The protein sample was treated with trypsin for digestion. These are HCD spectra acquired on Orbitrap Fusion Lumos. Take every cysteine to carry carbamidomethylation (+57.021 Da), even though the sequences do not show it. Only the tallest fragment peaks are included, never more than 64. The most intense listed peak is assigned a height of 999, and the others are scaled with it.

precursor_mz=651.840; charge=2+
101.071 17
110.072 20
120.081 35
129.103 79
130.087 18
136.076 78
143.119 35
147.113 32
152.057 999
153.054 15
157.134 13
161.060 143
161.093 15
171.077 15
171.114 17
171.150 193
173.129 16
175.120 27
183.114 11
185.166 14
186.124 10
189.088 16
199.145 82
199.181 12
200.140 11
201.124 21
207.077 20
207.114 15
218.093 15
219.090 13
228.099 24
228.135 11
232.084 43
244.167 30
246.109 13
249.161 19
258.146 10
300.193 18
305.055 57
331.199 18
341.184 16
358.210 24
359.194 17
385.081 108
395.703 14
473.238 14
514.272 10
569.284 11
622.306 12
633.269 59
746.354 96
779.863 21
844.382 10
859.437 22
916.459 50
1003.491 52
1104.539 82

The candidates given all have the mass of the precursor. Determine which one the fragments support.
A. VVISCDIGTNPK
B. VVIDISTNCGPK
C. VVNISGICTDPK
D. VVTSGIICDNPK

Answer: D

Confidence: 0.99
Ions assigned:
129.103 → y1-H2O
130.087 → y1-NH3
147.113 → y1
171.150 → a2
199.145 → b2
228.099 → int. TSG-H2O
244.167 → y2
246.109 → int. TSG
258.146 → int. SGI
300.193 → b3
341.184 → y3-NH3
358.210 → y3
359.194 → int. TSGI
473.238 → y4
633.269 → y5
746.354 → y6
859.437 → y7
916.459 → y8
1003.491 → y9
1104.539 → y10